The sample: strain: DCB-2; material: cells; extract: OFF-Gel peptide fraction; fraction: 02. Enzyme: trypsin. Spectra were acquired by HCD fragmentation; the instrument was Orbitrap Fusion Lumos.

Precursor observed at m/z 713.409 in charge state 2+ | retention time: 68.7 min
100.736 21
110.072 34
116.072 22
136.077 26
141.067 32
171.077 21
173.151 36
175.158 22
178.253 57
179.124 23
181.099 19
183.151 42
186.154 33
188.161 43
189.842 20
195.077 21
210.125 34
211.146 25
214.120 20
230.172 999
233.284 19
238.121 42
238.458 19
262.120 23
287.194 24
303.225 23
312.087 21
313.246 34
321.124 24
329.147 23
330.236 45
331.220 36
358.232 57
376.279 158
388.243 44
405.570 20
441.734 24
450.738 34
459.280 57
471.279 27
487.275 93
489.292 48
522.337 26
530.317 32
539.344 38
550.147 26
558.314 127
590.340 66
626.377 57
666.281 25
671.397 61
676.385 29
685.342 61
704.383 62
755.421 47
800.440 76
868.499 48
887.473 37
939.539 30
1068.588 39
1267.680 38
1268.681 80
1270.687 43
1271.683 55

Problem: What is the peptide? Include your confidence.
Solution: (+229.16)-QEAIESYK(+229.16) - 99%

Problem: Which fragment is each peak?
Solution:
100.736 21 ?
110.072 34 ?
116.072 22 ?
136.077 26 imm. Y
141.067 32 ?
171.077 21 ?
173.151 36 ?
175.158 22 ?
178.253 57 ?
179.124 23 ?
181.099 19 ?
183.151 42 ?
186.154 33 ?
188.161 43 ?
189.842 20 ?
195.077 21 ?
210.125 34 ?
211.146 25 ?
214.120 20 ?
230.172 999 cleaved tag
233.284 19 ?
238.121 42 ?
238.458 19 ?
262.120 23 ?
287.194 24 ?
303.225 23 ?
312.087 21 ?
313.246 34 ?
321.124 24 ?
329.147 23 ?
330.236 45 a1
331.220 36 ?
358.232 57 b1
376.279 158 y1
388.243 44 ?
405.570 20 ?
441.734 24 ?
450.738 34 ?
459.280 57 a2
471.279 27 ?
487.275 93 b2
489.292 48 ?
522.337 26 ?
530.317 32 a3
539.344 38 y2
550.147 26 ?
558.314 127 b3
590.340 66 ?
626.377 57 y3
666.281 25 ?
671.397 61 b4
676.385 29 ?
685.342 61 ?
704.383 62 ?
755.421 47 y4
800.440 76 b5
868.499 48 y5
887.473 37 b6
939.539 30 y6
1068.588 39 y7
1267.680 38 ?
1268.681 80 ?
1270.687 43 ?
1271.683 55 ?

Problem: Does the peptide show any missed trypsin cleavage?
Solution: Missed cleavages: none.